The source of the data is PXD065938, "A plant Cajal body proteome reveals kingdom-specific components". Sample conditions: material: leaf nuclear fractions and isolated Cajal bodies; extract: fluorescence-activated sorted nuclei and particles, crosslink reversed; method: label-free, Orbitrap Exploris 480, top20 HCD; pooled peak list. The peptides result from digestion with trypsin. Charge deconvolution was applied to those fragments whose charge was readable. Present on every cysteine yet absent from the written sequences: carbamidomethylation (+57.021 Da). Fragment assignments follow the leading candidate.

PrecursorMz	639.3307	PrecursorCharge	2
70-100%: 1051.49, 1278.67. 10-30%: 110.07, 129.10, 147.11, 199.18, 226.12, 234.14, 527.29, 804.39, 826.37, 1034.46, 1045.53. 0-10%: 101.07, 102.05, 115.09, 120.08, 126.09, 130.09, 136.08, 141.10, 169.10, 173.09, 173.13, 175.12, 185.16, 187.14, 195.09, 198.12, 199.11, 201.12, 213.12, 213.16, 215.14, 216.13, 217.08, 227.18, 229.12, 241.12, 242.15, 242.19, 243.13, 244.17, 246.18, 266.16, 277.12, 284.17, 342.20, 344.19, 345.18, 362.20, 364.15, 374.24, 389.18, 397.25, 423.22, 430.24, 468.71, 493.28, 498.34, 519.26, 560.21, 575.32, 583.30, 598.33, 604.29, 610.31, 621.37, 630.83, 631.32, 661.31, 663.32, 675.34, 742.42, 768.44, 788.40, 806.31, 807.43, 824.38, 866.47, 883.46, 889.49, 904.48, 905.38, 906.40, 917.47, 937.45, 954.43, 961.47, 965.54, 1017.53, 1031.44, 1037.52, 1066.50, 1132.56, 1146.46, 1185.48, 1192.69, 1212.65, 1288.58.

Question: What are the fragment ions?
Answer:
- 101.07: imm. Q
- 102.05: imm. E
- 129.10: y_1-18
- 130.09: y_1-17
- 136.08: imm. Y
- 147.11: y_1
- 199.18: a_2
- 227.18: b_2
- 246.18: y_2
- 374.24: y_3
- 389.18: int. PQY
- 468.71: y_7-18^2+
- 663.32: y_5
- 826.37: y_6
- 954.43: y_7
- 1034.46: y_8-17
- 1051.49: y_8

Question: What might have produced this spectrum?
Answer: LLPQYCEQVK, probability 99%